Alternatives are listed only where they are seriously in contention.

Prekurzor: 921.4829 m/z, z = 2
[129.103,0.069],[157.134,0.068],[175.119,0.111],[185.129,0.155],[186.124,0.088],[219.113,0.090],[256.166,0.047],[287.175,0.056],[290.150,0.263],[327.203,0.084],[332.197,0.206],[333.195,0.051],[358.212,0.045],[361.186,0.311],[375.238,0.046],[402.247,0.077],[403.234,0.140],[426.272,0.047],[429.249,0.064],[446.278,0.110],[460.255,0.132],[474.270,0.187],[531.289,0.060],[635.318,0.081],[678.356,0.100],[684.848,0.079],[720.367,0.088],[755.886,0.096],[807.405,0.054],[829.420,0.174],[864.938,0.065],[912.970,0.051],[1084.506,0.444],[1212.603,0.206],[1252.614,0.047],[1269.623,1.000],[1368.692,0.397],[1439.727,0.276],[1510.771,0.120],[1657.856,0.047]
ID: IAFAAVGKYNEFENLR (99%)
Elemental formula: C85H128N22O24 | Calculated mass: 1840.9472 Da | Error: +2.2 ppm | Matched intensity: 88% | Bond coverage: 13 of 15 | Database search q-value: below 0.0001 | Source protein: Proteasome subunit alpha (prcA, Q0RLT6) | Residues: 61-76 | Protein's organism: Frankia alni
Explained peaks: 175.119: y1, 402.247: y3, 531.289: y4, 678.356: y5, 807.405: y6, 1084.506: y8, 1212.603: y9, 1269.623: y10, 635.318: y10++, 1368.692: y11, 684.848: y11++, 1439.727: y12, 720.367: y12++, 1510.771: y13, 755.886: y13++, 829.420: y14++, 864.938: y15++, 185.129: b2, 332.197: b3, 403.234: b4, 474.270: b5, 157.134: a2, 375.238: a4, 446.278: a5, 912.970: parent-NH3++, 186.124: int. GK, 219.113: int. AF, 290.150: int. AFA, 361.186: int. AFAA

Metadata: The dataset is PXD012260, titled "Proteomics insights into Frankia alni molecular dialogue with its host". Organism(s): Frankia alni ACN14a. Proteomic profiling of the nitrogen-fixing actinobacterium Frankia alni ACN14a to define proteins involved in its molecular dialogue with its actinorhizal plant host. Recorded for this sample: strain: ACN14a. The peptides come from proteins digested with trypsin. The instrument used was Q Exactive.